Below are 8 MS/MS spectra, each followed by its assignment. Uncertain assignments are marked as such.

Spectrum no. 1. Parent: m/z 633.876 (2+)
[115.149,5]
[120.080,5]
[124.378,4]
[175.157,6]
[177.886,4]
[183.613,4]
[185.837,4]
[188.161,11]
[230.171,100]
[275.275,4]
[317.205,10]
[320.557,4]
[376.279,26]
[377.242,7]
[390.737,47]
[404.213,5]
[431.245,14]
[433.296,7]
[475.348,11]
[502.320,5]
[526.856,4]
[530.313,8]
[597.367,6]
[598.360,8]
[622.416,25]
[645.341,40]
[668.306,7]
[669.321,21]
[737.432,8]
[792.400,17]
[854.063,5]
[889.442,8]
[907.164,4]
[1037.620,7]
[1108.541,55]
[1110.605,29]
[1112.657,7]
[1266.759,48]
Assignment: (+229.16)-SNVDFVK(+229.16) (prob. 99%)
Mods: a TMT 6/10/11-plex tag on the N-terminus and a TMT 6/10/11-plex tag on K7; Theoretical neutral mass: 1265.7385 Da
Marked peaks: 376.279 (y1 +K(+229.16)), 475.348 (y2 +V), 622.416 (y3 +F), 737.432 (y4 +D), 317.205 (b1 +(+229.16)-S), 431.245 (b2 +N), 530.313 (b3 +V), 645.341 (b4 +D), 792.400 (b5 +F), 502.320 (a3), 120.080 (immonium F), 230.171 (cleaved tag)

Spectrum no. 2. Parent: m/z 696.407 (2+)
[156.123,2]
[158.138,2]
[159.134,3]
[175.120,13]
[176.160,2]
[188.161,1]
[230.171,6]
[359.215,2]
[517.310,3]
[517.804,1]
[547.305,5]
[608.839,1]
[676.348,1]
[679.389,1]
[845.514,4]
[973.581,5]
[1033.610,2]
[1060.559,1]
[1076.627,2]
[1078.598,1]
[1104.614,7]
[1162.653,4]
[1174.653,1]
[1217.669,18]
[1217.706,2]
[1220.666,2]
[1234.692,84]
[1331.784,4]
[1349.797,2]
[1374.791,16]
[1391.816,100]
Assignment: (+229.16)-EK(+229.16)EQMLR (prob. 90%)
Mods: a TMT 6/10/11-plex tag on the N-terminus and a TMT 6/10/11-plex tag on K2; Theoretical neutral mass: 1390.8008 Da
Marked peaks: 175.120 (y1 +R), 547.305 (y4 +QML), 676.348 (y5 +E), 1033.610 (y6 +K(+229.16)), 517.310 (y6^2), 359.215 (b1 +(+229.16)-E), 845.514 (b3 +K(+229.16)E), 973.581 (b4 +Q), 1104.614 (b5 +M), 1217.706 (b6 +L), 1076.627 (a5), 1391.816 (prec), 230.171 (cleaved tag)

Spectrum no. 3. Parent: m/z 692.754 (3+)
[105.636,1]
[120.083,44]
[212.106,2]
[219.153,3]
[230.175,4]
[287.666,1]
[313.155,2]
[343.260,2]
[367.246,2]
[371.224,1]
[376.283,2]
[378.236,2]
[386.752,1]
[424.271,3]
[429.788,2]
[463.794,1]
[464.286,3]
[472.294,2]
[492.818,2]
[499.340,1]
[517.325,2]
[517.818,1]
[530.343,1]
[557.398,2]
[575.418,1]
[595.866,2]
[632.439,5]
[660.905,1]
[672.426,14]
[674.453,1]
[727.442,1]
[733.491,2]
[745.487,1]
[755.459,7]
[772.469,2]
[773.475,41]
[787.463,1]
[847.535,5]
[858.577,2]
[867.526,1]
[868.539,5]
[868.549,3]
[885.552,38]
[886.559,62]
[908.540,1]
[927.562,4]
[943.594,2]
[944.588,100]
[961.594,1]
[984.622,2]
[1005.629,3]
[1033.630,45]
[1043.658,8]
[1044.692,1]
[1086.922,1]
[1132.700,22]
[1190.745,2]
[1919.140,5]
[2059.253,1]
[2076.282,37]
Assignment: (+229.16)-K(+229.16)PYPFVLFYSK(+229.16) (prob. 40%)
Marked peaks: 847.535 (b3 +(+229.16)-K(+229.16)PY), 424.271 (b3^2), 944.588 (b4 +P), 595.866 (b6^2 +FV), 927.562 (b4-NH3), 463.794 (b4-H2O^2), 464.286 (b4-NH3^2)

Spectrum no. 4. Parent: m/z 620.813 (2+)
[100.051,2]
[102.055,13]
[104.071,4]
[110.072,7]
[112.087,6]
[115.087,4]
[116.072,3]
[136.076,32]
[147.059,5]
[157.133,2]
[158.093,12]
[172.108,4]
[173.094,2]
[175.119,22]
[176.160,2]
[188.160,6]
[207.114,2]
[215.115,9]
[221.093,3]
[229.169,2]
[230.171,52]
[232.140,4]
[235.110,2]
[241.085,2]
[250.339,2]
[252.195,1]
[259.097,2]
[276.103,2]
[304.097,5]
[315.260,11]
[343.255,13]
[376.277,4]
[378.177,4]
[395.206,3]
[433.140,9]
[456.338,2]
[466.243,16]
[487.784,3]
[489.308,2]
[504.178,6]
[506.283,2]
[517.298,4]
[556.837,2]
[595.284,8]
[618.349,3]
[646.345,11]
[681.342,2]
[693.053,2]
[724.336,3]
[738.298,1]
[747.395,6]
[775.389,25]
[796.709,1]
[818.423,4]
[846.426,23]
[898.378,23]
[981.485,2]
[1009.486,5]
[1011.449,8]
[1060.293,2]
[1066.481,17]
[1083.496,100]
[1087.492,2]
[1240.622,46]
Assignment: (+229.16)-IC(+71.04)EEAYGR (prob. 99%)
Mods: a TMT 6/10/11-plex tag on the N-terminus and propionamide on C2; Theoretical neutral mass: 1239.6121 Da
Marked peaks: 175.119 (y1 +R), 232.140 (y2 +G), 395.206 (y3 +Y), 466.243 (y4 +A), 595.284 (y5 +E), 724.336 (y6 +E), 898.378 (y7 +C(+71.04)), 343.255 (b1 +(+229.16)-I), 517.298 (b2 +C(+71.04)), 646.345 (b3 +E), 775.389 (b4 +E), 846.426 (b5 +A), 1009.486 (b6 +Y), 158.093 (y1-NH3), 215.115 (y2-NH3), 378.177 (y3-NH3), 315.260 (a1), 489.308 (a2), 618.349 (a3), 747.395 (a4), 1240.622 (prec), 433.140 (internal-C(+71.04)EE), 504.178 (internal-C(+71.04)EEA), 102.055 (immonium E), 112.087 (immonium R-NH3), 136.076 (immonium Y), 230.171 (cleaved tag)

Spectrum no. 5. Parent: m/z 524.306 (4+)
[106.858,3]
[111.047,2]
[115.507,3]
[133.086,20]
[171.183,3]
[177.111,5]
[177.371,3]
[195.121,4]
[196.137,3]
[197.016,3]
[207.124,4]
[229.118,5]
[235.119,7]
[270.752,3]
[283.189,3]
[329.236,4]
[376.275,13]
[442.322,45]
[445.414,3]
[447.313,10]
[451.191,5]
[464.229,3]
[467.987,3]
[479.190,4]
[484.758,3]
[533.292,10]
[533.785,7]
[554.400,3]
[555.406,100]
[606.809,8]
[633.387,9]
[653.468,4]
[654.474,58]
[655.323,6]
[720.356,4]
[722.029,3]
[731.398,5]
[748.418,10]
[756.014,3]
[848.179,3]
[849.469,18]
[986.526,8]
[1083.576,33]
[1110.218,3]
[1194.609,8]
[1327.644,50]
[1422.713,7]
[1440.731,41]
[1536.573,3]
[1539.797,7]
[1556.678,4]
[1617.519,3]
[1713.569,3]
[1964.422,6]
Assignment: (+229.16)-VLLVIDEPHTDWAK(+229.16) (prob. 99%)
Mods: a TMT 6/10/11-plex tag on the N-terminus and a TMT 6/10/11-plex tag on K14; Theoretical neutral mass: 2093.1927 Da
Marked peaks: 376.275 (y1 +K(+229.16)), 447.313 (y2 +A), 633.387 (y3 +W), 748.418 (y4 +D), 849.469 (y5 +T), 986.526 (y6 +H), 1083.576 (y7 +P), 606.809 (y8^2 +E), 1327.644 (y9 +D), 1440.731 (y10 +I), 1539.797 (y11 +V), 329.236 (b1 +(+229.16)-V), 442.322 (b2 +L), 555.406 (b3 +L), 654.474 (b4 +V), 484.758 (y6-H2O^2), 533.292 (y7-H2O^2), 1194.609 (y8-H2O), 655.323 (y9-H2O^2), 1422.713 (y10-H2O), 207.124 (internal-PH-CO), 229.118 (internal-ID), 235.119 (internal-PH), 451.191 (internal-PHTD), 479.190 (internal-DEPH)

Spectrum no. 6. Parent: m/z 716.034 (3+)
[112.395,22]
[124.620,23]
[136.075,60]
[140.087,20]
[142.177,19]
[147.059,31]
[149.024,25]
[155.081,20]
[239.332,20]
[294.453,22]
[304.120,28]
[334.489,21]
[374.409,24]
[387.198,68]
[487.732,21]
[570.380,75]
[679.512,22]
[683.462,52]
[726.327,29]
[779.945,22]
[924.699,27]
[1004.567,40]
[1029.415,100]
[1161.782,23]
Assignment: (+229.16)-INLIYGTIC(+71.04)EFC(+71.04)TER (prob. 90%)
Mods: a TMT 6/10/11-plex tag on the N-terminus, propionamide on C9 and propionamide on C12; Theoretical neutral mass: 2145.0801 Da
Marked peaks: 726.327 (y5), 1029.415 (y7 +C(+71.04)E), 570.380 (b3 +(+229.16)-INL), 683.462 (b4 +I), 387.198 (y3-H2O), 136.075 (immonium Y)

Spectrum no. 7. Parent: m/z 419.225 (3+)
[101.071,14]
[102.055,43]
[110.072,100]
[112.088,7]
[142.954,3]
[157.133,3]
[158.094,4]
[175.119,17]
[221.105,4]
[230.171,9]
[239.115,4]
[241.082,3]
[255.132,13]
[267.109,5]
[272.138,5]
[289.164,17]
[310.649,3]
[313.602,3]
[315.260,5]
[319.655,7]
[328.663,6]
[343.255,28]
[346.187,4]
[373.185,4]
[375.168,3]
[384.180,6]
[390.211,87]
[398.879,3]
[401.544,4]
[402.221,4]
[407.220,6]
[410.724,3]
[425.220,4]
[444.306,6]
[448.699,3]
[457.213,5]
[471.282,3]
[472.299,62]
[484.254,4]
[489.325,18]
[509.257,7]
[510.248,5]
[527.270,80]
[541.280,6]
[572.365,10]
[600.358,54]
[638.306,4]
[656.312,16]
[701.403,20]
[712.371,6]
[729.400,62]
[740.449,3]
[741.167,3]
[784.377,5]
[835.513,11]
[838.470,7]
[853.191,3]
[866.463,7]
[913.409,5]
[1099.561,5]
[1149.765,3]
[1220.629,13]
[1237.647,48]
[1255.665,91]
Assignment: (+229.16)-LEQEHTNR (prob. 99%)
Mods: a TMT 6/10/11-plex tag on the N-terminus; Theoretical neutral mass: 1254.6520 Da
Marked peaks: 175.119 (y1 +R), 289.164 (y2 +N), 390.211 (y3 +T), 527.270 (y4 +H), 656.312 (y5 +E), 328.663 (y5^2), 784.377 (y6 +Q), 913.409 (y7 +E), 457.213 (y7^2), 343.255 (b1 +(+229.16)-L), 472.299 (b2 +E), 600.358 (b3 +Q), 729.400 (b4 +E), 866.463 (b5 +H), 484.254 (b6^2 +T), 541.280 (b7^2 +N), 158.094 (y1-NH3), 272.138 (y2-NH3), 373.185 (y3-NH3), 509.257 (y4-H2O), 510.248 (y4-NH3), 255.132 (y4-H2O^2), 638.306 (y5-H2O), 319.655 (y5-H2O^2), 384.180 (y6-NH3^2), 448.699 (y7-NH3^2), 712.371 (b4-NH3), 425.220 (b5-NH3^2), 315.260 (a1), 444.306 (a2), 572.365 (a3), 701.403 (a4), 838.470 (a5), 1255.665 (prec), 221.105 (internal-HT-H2O), 239.115 (internal-HT), 267.109 (internal-EH), 101.071 (immonium Q), 102.055 (immonium E), 110.072 (immonium H), 112.088 (immonium R-NH3), 230.171 (cleaved tag)

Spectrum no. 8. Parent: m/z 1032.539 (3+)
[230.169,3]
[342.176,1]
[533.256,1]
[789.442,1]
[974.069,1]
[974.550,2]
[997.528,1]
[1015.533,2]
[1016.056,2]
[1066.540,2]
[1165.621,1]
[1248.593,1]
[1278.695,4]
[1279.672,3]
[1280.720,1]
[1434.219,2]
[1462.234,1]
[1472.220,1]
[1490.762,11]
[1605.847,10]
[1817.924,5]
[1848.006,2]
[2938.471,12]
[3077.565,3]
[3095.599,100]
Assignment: (+229.16)-C(+71.04)EQC(+71.04)QSVVK(+229.16)PDIVFFGENLPSR (prob. 90%)
Mods: a TMT 6/10/11-plex tag on the N-terminus, propionamide on C1, propionamide on C4 and a TMT 6/10/11-plex tag on K9; Theoretical neutral mass: 3094.5986 Da
Marked peaks: 1066.540 (y9), 1165.621 (y10 +V), 1278.695 (y11 +I), 1490.762 (y13 +PD), 1848.006 (y14 +K(+229.16)), 533.256 (b2 +(+229.16)-C(+71.04)E), 1248.593 (b8), 1605.847 (b9 +K(+229.16)), 1817.924 (b11 +PD), 1015.533 (b13^2 +IV), 342.176 (y3-NH3), 3095.599 (prec), 230.169 (cleaved tag)

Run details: Organism(s): Mus musculus. Digested with trypsin. Measured on LTQ Orbitrap Velos. Multiply charged fragments may be listed at their singly charged m/z, since the data were charge-deconvoluted.